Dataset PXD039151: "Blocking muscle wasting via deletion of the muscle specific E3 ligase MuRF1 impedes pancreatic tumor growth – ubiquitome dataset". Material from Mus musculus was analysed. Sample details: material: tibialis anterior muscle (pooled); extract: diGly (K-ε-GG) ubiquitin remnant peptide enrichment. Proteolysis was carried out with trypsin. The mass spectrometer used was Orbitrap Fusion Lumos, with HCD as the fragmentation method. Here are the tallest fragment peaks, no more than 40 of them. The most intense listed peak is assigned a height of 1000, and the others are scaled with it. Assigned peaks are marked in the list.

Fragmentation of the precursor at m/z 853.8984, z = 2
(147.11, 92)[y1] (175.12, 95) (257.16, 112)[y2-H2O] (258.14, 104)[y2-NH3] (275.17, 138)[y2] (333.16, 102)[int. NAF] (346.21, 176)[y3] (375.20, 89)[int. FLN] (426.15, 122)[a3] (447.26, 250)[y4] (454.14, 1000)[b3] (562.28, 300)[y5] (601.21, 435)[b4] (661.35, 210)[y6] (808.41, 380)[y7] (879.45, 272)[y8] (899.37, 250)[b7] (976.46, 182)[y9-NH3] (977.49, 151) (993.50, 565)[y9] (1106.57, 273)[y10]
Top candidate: C(+39.99)YFFLNAFVDTAQK
Confidence: more likely than not, 70%